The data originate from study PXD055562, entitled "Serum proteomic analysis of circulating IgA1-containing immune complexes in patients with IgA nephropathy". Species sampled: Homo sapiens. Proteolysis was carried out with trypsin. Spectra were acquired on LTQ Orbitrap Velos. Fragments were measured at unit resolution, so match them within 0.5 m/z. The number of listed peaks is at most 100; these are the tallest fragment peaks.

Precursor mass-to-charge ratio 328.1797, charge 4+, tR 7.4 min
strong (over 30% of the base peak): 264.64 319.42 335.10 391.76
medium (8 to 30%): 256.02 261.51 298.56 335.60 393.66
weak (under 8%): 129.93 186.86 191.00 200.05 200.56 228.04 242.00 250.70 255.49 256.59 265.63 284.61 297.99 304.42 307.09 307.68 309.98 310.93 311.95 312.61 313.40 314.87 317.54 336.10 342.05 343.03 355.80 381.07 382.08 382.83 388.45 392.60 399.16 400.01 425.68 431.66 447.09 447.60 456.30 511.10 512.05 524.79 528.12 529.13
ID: LNNGEITQHRK - fairly high or KTPAERDSIHR - very low
The evidence is split between these peptides.
Monoisotopic mass: 1308.6898 Da
Order not shown by the fragments: L1-N2, T7-K11
What each peak is (best match):
mz,ion
228.04,b2
261.51,y6 3+
264.64,b5 2+
298.56,y7-H2O 3+
335.10,y5 2+
342.05,b3
391.76,y6 2+
393.66,y10-H2O 3+
399.16,b4
456.30,y7 2+
528.12,b5